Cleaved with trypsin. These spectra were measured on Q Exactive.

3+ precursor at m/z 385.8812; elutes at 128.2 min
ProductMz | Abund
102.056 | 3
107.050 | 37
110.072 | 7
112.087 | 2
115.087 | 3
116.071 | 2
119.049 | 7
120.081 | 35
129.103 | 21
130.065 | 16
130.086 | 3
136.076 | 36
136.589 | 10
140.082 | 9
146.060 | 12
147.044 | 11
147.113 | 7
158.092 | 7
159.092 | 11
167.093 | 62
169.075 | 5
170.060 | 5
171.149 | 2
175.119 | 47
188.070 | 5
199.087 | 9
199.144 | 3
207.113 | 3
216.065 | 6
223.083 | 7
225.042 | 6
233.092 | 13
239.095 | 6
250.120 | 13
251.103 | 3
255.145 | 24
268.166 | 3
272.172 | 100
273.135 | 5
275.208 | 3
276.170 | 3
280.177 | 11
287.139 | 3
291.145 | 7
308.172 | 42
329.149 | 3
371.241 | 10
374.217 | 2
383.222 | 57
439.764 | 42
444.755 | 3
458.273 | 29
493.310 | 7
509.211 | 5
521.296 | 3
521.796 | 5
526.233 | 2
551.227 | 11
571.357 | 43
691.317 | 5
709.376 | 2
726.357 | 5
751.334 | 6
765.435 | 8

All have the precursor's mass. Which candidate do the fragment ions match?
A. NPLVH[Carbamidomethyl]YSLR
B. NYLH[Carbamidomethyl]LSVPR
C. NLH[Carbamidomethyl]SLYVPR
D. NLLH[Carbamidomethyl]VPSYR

Option B: NYLH[Carbamidomethyl]LSVPR. Ion matches (b and y): 2 for A, 10 for B, 5 for C and 2 for D.

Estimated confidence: highly likely
Peak identities:
175.119: y1
272.172: y2
136.589: y2(2+)
371.241: y3
458.273: y4
571.357: y5
765.435: y6
383.222: y6(2+)
439.764: y7(2+)
521.296: y8(2+)
158.092: y1-17
255.145: y2-17
374.217: y6-18(2+)
250.120: a2
280.177: internal LH[Carbamidomethyl]-28
308.172: internal LH[Carbamidomethyl]
110.072: Imm-H
112.087: Imm-R-17
136.076: Imm-Y